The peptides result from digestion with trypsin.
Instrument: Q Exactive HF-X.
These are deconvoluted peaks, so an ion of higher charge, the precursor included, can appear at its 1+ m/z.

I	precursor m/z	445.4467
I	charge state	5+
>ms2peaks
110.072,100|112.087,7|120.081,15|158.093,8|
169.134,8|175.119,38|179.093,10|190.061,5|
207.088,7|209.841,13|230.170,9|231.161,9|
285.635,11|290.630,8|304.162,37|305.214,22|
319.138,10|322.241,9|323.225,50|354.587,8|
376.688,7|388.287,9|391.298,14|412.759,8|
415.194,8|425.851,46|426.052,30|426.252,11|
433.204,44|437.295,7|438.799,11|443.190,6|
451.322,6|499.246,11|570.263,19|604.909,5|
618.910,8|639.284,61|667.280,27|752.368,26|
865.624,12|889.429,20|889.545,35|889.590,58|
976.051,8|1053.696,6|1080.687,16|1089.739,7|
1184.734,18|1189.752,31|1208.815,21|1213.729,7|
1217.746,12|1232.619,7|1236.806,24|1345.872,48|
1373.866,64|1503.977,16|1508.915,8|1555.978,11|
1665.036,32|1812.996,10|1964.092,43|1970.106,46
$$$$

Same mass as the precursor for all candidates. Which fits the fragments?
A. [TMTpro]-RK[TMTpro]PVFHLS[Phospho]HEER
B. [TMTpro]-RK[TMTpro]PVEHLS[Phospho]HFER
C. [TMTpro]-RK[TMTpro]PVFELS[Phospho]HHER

Option: A; peptide: [TMTpro]-RK[TMTpro]PVFHLS[Phospho]HEER. Series b and y, matched ions: 10 for A, 4 for B and 6 for C.

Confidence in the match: 99%
Labelled peaks: immonium H 110.07; immonium R-NH3 112.09; immonium F 120.08; y1-NH3 158.09; y1 175.12; b1²⁺ 231.16; y4²⁺ 285.64; y2 304.16; whole tag 305.21; y6-H3PO4²⁺ 376.69; y3-H2O 415.19; parent-H3PO4⁵⁺ 425.85; parent-H3PO4⁵⁺ iso1 426.05; parent-H3PO4⁵⁺ iso2 426.25; y3 433.20; b2-NH3²⁺ 438.80; y4 570.26; b5²⁺ 618.91; y5-H3PO4 639.28; y6-H3PO4 752.37; a2 865.62; y7-H3PO4 889.43; b4 1089.74; a5 1208.82; y10-H3PO4 1232.62; b5 1236.81; a6 1345.87; b6 1373.87; b8-H3PO4 1555.98